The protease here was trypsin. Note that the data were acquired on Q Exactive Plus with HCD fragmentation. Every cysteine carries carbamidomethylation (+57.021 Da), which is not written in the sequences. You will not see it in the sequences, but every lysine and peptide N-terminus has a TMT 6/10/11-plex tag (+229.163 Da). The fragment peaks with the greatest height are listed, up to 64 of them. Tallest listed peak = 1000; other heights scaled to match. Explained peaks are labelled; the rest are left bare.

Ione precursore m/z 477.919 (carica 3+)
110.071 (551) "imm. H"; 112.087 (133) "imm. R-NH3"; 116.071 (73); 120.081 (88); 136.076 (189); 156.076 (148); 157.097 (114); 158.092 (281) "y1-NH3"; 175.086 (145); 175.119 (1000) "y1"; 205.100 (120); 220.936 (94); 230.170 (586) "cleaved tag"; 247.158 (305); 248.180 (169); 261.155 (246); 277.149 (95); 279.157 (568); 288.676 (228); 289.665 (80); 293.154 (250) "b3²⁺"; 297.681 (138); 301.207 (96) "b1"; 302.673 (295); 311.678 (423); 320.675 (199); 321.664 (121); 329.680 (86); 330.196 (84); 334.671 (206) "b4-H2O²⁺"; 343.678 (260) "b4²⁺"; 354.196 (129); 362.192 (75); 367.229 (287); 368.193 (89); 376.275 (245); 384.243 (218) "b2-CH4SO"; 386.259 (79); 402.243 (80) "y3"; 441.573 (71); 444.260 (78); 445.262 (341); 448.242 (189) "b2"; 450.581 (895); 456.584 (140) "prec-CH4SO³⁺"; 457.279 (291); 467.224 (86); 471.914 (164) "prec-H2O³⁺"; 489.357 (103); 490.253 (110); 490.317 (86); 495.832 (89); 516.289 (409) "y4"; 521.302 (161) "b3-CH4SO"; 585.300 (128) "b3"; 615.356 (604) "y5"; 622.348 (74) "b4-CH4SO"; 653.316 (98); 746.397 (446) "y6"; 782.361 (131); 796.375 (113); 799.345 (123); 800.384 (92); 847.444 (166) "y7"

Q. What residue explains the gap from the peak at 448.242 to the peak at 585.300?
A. The observed gap, 137.058, agrees with the residue mass of histidine (H), 137.059.

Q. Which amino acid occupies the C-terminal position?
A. Arginine, symbol R.

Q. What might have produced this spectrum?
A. AM(ox)HTMVNNLR
Match probability: 99%

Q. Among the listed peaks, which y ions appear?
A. y1, y3, y4, y5, y6 and y7.